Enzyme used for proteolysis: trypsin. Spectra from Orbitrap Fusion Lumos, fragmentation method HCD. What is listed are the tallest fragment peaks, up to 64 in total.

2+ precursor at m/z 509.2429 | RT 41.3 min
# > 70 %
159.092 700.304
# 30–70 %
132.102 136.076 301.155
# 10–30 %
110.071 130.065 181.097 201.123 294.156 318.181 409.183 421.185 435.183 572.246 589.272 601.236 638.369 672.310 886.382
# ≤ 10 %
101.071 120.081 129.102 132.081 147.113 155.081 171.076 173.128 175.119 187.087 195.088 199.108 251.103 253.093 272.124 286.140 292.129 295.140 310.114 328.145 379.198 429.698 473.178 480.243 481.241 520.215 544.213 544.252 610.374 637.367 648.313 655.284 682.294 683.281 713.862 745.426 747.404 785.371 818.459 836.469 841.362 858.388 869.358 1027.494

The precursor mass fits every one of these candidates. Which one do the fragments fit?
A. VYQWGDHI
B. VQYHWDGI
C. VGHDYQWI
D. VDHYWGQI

C
b and y ions matched in the spectrum: 2 for A, 2 for B, 7 for C and 2 for D.

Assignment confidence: 98%
Marked peaks: y1 (132.102), y2 (318.181), b3 (294.156), b4 (409.183), b5 (572.246), b6 (700.304), b7 (886.382), b6-H2O (682.294), b6-NH3 (683.281), b7-NH3 (869.358), b7-NH3(2+) (435.183), a2 (129.102), a5 (544.252), a6 (672.310), a7 (858.388), int. GH (195.088), int. HD (253.093), int. YQ (292.129), int. GHD (310.114), int. GHDY (473.178), int. HDYQ (544.213), imm. Q (101.071), imm. H (110.071), imm. Y (136.076), imm. W (159.092)